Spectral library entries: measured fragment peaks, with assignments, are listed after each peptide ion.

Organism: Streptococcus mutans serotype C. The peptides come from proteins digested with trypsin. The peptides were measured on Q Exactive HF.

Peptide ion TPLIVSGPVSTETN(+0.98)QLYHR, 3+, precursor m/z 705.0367
155.081 109 int(GP)
169.134 331 int(PV-28)
171.113 273 a(2)
175.119 417 y(1)
180.102 229
183.150 75 int(PL-28)
197.130 78 int(PV)
199.108 389 b(2)
199.180 88
203.102 79 int(TE-28)
211.144 386 int(PL)
213.159 89 int(IV)
231.096 65 int(TE)
242.114 85 int(SGP)
294.183 85 b(3)-18
303.647 181
303.688 481
312.191 999 b(3)
313.190 298
324.227 283 int(PLI)
397.280 113 a(4)
425.277 334 b(4)
475.242 370 y(3)
524.344 105 b(5)
588.330 473 y(4)
625.288 101 y(10)^2
650.387 338 b(7)-18
668.400 295 b(7)
716.384 889 y(5)
720.368 109
786.399 92
831.412 644 y(6)
864.523 104 b(9)
932.458 770 y(7)
949.473 275 y(17)-17^2
953.500 115
967.543 75
1043.480 82 y(8)-18
1061.496 388 y(8)
1162.543 374 y(9)
1213.566 95
1231.553 127 y(10)-18
1249.575 808 y(10)
1348.661 127 y(11)
Assignment confidence: probable

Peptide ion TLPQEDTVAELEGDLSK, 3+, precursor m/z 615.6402
129.102 260 y(1)-18
130.086 130 y(1)-17
136.075 264
143.118 226 int(VA-28)
147.113 206 y(1)
157.133 117
171.112 50 int(VA)
173.092 131 int(AE-28)
175.119 146
185.164 253
187.144 999 a(2)
193.097 111
197.128 146 b(2)-18
201.087 237 int(AE)
201.123 121 int(TV)
213.159 51
215.138 396 b(2)
226.118 359 int(PQ)
234.145 303 y(2)
242.150 50
243.134 125 int(EL)
244.165 304
300.156 43 int(VAE)
302.098 47 int(EGD)
303.658 198
303.701 68
335.132 44
347.228 208 y(3)
355.159 316 int(PQE)
387.189 43 int(DTVA)
462.259 48 y(4)
466.252 295
470.187 432 int(PQED)
519.276 577 y(5)
553.223 254
571.227 194
581.279 120
630.308 138 y(6)-18
642.301 47
648.317 601 y(6)
652.292 130
661.345 41
670.303 174 int(PQEDTV)
694.361 136
695.353 42
722.345 44
723.337 92
724.339 101
741.338 102
761.399 559 y(7)
767.358 80 y(14)^2
785.368 88 b(7)
793.428 44
852.391 48
854.417 83
866.418 48 b(8)-18
870.377 162
872.421 92 y(16)^2
890.444 282 y(8)
891.437 103
949.445 79
950.445 132
961.481 448 y(9)
1405.649 41 y(13)
Assignment confidence: secure